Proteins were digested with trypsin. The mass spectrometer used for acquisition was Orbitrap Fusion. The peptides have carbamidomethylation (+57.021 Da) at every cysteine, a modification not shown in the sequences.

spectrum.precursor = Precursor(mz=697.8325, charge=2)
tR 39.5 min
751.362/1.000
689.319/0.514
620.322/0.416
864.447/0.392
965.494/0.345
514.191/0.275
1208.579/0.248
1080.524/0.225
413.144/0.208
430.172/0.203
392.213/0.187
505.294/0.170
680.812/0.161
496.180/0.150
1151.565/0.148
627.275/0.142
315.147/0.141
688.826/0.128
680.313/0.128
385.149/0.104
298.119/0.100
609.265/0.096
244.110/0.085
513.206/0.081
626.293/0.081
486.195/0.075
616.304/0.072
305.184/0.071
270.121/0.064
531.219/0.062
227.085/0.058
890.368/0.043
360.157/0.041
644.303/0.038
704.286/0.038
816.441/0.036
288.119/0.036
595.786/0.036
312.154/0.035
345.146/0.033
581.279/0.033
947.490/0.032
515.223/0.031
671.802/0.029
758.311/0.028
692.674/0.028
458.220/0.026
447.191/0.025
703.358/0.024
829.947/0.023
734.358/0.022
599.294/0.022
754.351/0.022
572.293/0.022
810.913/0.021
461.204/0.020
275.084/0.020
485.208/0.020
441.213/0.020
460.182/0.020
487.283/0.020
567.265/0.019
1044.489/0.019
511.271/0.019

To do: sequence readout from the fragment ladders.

Given a precursor m/z of 697.8325 and a charge of 2+, the neutral mass equals 1393.650 Da.

y series, read from the C-terminus, starting from water plus a proton (19.018):
y ion 305.184: +286.166 = a gap of unknown composition
y ion 392.213: +87.029 = S
y ion 505.294: +113.081 = L/I
y ion 620.322: +115.028 = D
y ion 751.362: +131.040 = M
y ion 864.447: +113.085 = L/I
y ion 965.494: +101.047 = T
y ion 1080.524: +115.030 = D
y ion 1151.565: +71.041 = A
y ion 1208.579: +57.014 = G
Last y ion to whole peptide (MH+): 186.08 = W

From a start of one proton (1.007), the b ions read from the N-terminal end:
b2 244.110: +243.103 = a gap that could be D + K, or D + Q, or E + N, or G + W
b3 315.147: +71.037 = A
b4 430.172: +115.025 = D
b5 531.219: +101.047 = T
b6 644.303: +113.084 = L/I
b8 890.368: +246.065 = a gap that could be D + M

Putting the steps together: WGADTLMDLS(286.166 Da). This is not a full sequence. Any L could be I.

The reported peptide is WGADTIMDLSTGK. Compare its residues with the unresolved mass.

286.166 Da is TGK, whose residues add up to 286.164.
Calculated mass 1393.655 Da; observed 1393.650 Da.

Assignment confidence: firm, 99%
Identified fragments:
751.362 y7
689.319 prec-NH3^2+
620.322 y6
864.447 y8
965.494 y9
1208.579 y12
1080.524 y10
430.172 b4
392.213 y4
505.294 y5
1151.565 y11
315.147 b3
688.826 prec-H2O^2+
244.110 b2
513.206 b5-H2O
626.293 b6-H2O
616.304 a6
305.184 y3
531.219 b5
890.368 b8
360.157 int. IMD
644.303 b6
288.119 int. ADT
595.786 y12-H2O^2+
947.490 y9-H2O
447.191 int. MDLS
461.204 int. DTIM
487.283 y5-H2O